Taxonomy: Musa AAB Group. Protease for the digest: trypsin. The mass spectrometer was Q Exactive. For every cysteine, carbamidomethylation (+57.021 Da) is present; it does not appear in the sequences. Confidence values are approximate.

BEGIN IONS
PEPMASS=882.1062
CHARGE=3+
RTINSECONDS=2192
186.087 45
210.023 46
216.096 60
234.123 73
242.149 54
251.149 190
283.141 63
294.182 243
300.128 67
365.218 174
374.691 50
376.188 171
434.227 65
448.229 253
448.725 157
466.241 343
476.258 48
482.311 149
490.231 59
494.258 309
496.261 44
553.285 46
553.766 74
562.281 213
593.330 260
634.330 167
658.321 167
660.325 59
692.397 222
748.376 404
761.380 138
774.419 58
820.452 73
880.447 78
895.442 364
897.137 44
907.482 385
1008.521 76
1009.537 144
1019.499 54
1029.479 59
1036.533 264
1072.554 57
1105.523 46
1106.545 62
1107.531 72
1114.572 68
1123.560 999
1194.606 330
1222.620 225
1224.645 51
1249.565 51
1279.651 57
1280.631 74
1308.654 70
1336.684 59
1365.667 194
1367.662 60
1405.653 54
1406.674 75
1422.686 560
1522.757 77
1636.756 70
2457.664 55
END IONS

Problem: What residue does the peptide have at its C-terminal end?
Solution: Lysine (K)

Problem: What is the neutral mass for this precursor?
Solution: In daltons, 2643.297, from (m/z − 1.00728) × 3.

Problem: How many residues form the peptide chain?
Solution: Residue count: 26.

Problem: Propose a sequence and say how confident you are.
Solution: {"LHGGTPANFLDVGGNASESQVVEAFK": 0.99}

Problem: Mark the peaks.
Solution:
  294.182 y2 +FK
  365.218 y3 +A
  494.258 y4 +E
  593.330 y5 +V
  692.397 y6 +V
  820.452 y7 +Q
  907.482 y8 +S
  1036.533 y9 +E
  1194.606 y11 +AS
  1308.654 y12 +N
  1365.667 y13 +G
  1422.686 y14 +G
  1636.756 y16 +DV
  251.149 b2 +LH
  466.241 b5 +GGT
  634.330 b7 +PA
  748.376 b8 +N
  374.691 b8^2
  895.442 b9 +F
  448.229 b9^2
  1008.521 b10 +L
  1123.560 b11 +D
  562.281 b11^2
  1222.620 b12 +V
  1279.651 b13 +G
  1336.684 b14 +G
  761.380 b16^2 +NA
  476.258 y4-H2O
  1019.499 y9-NH3
  1405.653 y14-NH3
  496.261 b10-NH3^2
  1105.523 b11-H2O
  1106.545 b11-NH3
  553.285 b11-H2O^2
  553.766 b11-NH3^2
  660.325 b14-NH3^2
  186.087 int AN
  216.096 int SQ
  283.141 int PAN
  300.128 int GGNA
  376.188 int FLD
  490.231 int NFLD
  658.321 int PANFLD

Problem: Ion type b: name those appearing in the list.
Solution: b2, b5, b7, b8, b9, b10, b11, b12, b13, b14 and b16.